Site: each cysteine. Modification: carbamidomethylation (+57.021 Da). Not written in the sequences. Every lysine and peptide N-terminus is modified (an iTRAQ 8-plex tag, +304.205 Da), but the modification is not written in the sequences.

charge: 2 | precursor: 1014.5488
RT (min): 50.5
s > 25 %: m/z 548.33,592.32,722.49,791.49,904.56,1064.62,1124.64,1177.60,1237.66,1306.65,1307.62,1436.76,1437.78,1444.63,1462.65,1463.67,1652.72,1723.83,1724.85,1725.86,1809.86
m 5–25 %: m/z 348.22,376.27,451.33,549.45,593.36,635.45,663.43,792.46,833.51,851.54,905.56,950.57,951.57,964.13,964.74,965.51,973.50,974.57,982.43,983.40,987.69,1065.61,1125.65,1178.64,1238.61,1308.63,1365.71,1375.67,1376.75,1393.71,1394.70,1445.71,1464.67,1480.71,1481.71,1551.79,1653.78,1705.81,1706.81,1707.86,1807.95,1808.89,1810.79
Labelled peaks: 348.22 [a1]; 376.27 [b1]; 451.33 [y1]; 548.33 [y2]; 549.45 [y2 isotope]; 592.32 [b3]; 593.36 [b3 isotope]; 635.45 [y3]; 663.43 [b4]; 722.49 [y4]; 791.49 [b5]; 792.46 [b5 isotope]; 833.51 [y5-18]; 851.54 [y5]; 904.56 [b6]; 905.56 [b6 isotope]; 1064.62 [b7]; 1065.61 [b7 isotope]; 1124.64 [y7]; 1125.65 [y7 isotope]; 1177.60 [b8]; 1178.64 [b8 isotope]; 1237.66 [y8]; 1238.61 [y8 isotope]; 1306.65 [b9]; 1307.62 [b9 isotope]; 1365.71 [y9]; 1375.67 [b10-18]; 1376.75 [b10-18 isotope]; 1393.71 [b10]; 1394.70 [b10 isotope]; 1436.76 [y10]; 1437.78 [y10 isotope]; 1462.65 [b11-18]; 1480.71 [b11]; 1481.71 [b11 isotope]; 1551.79 [y11]; 1652.72 [y12]; 1653.78 [y12 isotope]
Best candidate: ATDAQLCLESSPK
Est. probability: 99%
Modified residues: only the fixed ones
Molecular formula: C72[13C]14H146N22[15N]2O29S
Monoisotopic mass: 2027.0819 Da
Bonds covered: 12 of 12
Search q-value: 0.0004
Order taken from the database: none

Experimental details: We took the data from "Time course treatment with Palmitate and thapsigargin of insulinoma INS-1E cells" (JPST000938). Sampled organism(s): Rattus rattus. Experimental condition: material: INS-1E insulinoma cells; strain: INS-1E. The proteins underwent trypsin digestion. Which instrument and fragmentation? LTQ Orbitrap Velos and CID. Fragment m/z values are accurate only to about 0.5.